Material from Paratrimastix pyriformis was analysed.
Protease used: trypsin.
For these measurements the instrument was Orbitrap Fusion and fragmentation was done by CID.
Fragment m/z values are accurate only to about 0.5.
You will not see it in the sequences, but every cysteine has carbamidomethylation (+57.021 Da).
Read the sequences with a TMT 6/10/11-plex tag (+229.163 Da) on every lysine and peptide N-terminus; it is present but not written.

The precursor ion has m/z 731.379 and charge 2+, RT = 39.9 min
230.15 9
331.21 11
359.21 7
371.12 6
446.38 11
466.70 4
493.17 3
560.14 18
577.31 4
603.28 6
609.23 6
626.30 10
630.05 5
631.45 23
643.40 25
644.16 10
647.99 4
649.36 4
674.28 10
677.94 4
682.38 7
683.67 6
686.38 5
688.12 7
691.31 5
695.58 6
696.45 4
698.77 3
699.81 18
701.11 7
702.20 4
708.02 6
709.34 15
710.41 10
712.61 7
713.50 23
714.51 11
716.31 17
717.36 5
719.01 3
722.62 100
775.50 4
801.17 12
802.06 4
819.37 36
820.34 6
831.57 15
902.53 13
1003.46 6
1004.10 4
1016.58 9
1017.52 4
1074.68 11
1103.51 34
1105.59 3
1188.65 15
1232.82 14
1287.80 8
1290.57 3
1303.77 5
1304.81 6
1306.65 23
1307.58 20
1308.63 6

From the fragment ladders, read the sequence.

Precursor m/z 731.379, charge 2+, neutral mass 1460.743 Da.

y series (read from the C-terminus; start 19.018, water plus a proton):
y? 643.40: +624.38 = a gap of unknown composition
y? 831.57: +188.17 = a gap consistent with G + M, or S + T
y? 902.53: +70.96 = A
y? 1016.58: +114.05 = N
y? 1103.51: +86.93 = S
How far from the last y ion to MH+? 358.24 = E with the terminal +229.16

The b series goes from the N-terminus, and its starting value is a proton (1.007):
b1 359.21: +358.20 = E with the terminal +229.16
b2 446.38: +87.17 = S
b3 560.14: +113.76 = N
b4 631.45: +71.31 = A
b6 819.37: +187.92 = a gap consistent with G + M, or S + T
b8 1003.46: +184.09 = a gap consistent with A + L/I, or P + S
b9 1074.68: +71.22 = A
b10 1188.65: +113.97 = N
b11 1287.80: +99.15 = V
From the last b ion to the whole peptide (MH+ - H2O): 155.94 = R

Reading, N- to C-terminus: ESNA{187.92}{184.09}ANVR (unresolved stretches are given as masses).

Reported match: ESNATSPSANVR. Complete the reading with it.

The gap of 187.92 is TS, calculated 188.080.
The gap of 184.09 is PS, calculated 184.085.
Total: 1460.742 Da calculated, 1460.743 Da from the precursor.

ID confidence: firm, 99%
Assigned peaks: a1 at 331.21, b1 at 359.21, b2 at 446.38, b3 at 560.14, a4 at 603.28, y6-NH3 at 626.30, b4 at 631.45, y6 at 643.40, y7-NH3 at 713.50, prec-H2O²⁺ at 722.62, b6 at 819.37, b6 iso1 at 820.34, y8 at 831.57, y9 at 902.53, b8 at 1003.46, y10 at 1016.58, y10 iso1 at 1017.52, b9 at 1074.68, y11 at 1103.51, b10 at 1188.65, b11 at 1287.80